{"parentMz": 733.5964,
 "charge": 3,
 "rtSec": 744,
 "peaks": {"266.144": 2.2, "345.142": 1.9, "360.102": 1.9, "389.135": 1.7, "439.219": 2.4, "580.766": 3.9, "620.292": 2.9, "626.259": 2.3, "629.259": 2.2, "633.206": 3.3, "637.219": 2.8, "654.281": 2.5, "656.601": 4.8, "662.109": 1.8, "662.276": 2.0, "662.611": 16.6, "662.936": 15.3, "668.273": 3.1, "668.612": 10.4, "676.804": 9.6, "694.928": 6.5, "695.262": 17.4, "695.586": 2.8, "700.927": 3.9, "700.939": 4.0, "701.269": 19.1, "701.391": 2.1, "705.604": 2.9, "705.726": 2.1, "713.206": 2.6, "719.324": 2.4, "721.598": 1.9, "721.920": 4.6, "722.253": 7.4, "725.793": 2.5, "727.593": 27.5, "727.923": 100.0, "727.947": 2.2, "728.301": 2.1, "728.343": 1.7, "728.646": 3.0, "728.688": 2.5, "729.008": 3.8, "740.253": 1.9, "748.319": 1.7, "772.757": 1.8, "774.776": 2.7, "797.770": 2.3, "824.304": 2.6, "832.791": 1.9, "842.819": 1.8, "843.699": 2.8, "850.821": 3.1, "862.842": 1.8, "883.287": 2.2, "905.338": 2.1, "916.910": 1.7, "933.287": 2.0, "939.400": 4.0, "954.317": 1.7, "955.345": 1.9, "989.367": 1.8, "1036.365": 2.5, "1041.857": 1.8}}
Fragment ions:
ion	m/z
y(6)	620.292
y(8)^2+	439.219
y(13)^2+	774.776
y(16)^2+	954.317
b(14)^2+	883.287
y(13)-H3PO4^2+	725.793
y(16)-H3PO4^2+	905.338
b(5)-H2O	633.206
parent-H3PO4^3+	700.939
parent-H2O^3+	727.593
parent-NH3^3+	727.923
GDAT internal	345.142
DED internal	360.102
Plausible peptides:
1. QYDEDGHT(+79.97)S(+79.97)EEKEGDATK [medium, 80%]
2. none of these [very low, 20%]

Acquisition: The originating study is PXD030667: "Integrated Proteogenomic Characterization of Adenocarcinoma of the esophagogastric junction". Organism of origin: Homo sapiens. Proteolysis: trypsin. Analysis was carried out on autoflex.